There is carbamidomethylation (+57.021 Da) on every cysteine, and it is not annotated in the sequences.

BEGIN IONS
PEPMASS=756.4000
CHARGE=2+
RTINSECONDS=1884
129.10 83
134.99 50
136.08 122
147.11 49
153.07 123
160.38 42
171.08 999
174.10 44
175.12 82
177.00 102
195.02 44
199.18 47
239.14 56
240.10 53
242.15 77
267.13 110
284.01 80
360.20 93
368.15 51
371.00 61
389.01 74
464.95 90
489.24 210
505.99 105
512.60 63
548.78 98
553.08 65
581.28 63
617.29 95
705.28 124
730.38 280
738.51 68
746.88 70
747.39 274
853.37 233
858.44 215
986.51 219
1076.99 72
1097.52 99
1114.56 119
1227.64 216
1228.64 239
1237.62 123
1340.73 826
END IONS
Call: [+42.0106]-ELLQQQLQEANR
Certainty: 90%
Precursor mass error: +7.6 ppm; Matched intensity: 49%; Cleavages seen: 10 of 11; Protein's organism: Homo sapiens; Precursor neutral mass: 1510.785 Da
Assignments: [(175.12, "y1"), (360.20, "y3"), (489.24, "y4"), (617.29, "y5"), (730.38, "y6"), (858.44, "y7"), (986.51, "y8"), (1114.56, "y9"), (1227.64, "y10"), (1340.73, "y11"), (548.78, "y9-H2O^2+"), (267.13, "b2-H2O"), (747.39, "prec-H2O^2+"), (242.15, "internal LQ"), (1228.64, "y10 isotope")]

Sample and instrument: Biological source: Homo sapiens. Protease for the digest: trypsin. Fragmentation technique: HCD.